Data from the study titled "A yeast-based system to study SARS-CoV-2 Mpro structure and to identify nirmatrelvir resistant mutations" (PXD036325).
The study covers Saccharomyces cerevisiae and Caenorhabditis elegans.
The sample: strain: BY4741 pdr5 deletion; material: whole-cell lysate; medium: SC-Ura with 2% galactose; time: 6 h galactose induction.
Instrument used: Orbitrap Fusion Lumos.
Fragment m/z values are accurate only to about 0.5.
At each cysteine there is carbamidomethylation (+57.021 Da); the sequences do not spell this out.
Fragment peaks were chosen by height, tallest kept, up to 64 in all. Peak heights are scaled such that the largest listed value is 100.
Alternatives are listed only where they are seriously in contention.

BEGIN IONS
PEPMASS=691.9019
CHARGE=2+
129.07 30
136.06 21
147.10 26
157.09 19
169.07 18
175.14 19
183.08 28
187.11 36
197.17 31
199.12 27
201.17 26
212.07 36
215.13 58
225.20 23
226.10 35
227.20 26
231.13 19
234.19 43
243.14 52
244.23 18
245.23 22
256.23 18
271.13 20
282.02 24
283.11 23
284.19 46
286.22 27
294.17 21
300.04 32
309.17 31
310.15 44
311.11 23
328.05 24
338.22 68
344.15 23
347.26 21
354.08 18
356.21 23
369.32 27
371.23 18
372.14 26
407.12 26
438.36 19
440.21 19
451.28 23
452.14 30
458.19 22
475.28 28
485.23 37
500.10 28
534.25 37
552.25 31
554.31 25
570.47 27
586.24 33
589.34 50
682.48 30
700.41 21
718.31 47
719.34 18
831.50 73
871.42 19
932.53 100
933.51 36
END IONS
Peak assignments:
* 147.10 = y(1)
* 234.19 = y(2)
* 347.26 = y(3)
* 475.28 = y(4)
* 589.34 = y(5)
* 718.31 = y(6)
* 831.50 = y(7)
* 932.53 = y(8)
* 225.20 = b(2)
* 338.22 = b(3)
* 451.28 = b(4)
* 552.25 = b(5)
* 129.07 = y(1)-H2O
* 700.41 = y(6)-H2O
* 534.25 = b(5)-H2O
* 197.17 = a(2)
* 310.15 = a(3)
* 719.34 = y(6) iso1
* 933.51 = y(8) iso1
First choice: (pyro)-QILLTLENQISK (prob. 99%)
Precursor mass error: +5.5 ppm | Backbone bonds with an ion: 10 of 11 | Stretches of unproven order: Q1-I2